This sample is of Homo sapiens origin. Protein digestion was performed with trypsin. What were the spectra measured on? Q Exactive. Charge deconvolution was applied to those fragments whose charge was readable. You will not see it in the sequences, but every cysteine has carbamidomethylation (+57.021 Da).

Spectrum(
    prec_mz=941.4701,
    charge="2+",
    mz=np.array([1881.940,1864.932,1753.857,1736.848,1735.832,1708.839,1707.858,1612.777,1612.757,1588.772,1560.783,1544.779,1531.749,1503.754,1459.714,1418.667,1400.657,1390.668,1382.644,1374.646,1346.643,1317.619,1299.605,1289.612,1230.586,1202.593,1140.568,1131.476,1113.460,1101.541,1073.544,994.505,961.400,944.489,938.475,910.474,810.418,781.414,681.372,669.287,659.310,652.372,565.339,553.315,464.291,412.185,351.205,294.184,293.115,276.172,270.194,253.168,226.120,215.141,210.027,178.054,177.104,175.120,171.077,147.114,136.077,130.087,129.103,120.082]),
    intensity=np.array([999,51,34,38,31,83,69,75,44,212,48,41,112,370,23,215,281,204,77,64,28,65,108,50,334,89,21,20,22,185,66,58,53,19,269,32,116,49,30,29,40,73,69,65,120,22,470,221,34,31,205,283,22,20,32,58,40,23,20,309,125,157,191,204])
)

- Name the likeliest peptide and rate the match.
  IRPGEQEQYESTIGFK (confident)

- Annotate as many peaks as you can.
  imm F: 120.08
y1-H2O: 129.10
y1-NH3: 130.09
imm Y: 136.08
y1: 147.11
internal TI: 215.14
b2-NH3: 253.17
b2: 270.19
y2-H2O: 276.17
internal YE: 293.12
y2: 294.18
y3: 351.21
internal PGEQ: 412.19
y4: 464.29
b5: 553.32
y5: 565.34
y6: 652.37
b11++: 659.31
internal PGEQEQ: 669.29
b6: 681.37
y7: 781.41
b7: 810.42
b8: 938.48
a9: 1073.54
b9: 1101.54
a10: 1202.59
b10: 1230.59
b11-H2O: 1299.61
b11: 1317.62
a12: 1390.67
b12-H2O: 1400.66
b12: 1418.67
a13: 1503.75
b13: 1531.75
a14: 1560.78
b14: 1588.77
y14: 1612.76
b15: 1735.83
b15 isotope: 1736.85
parent: 1881.94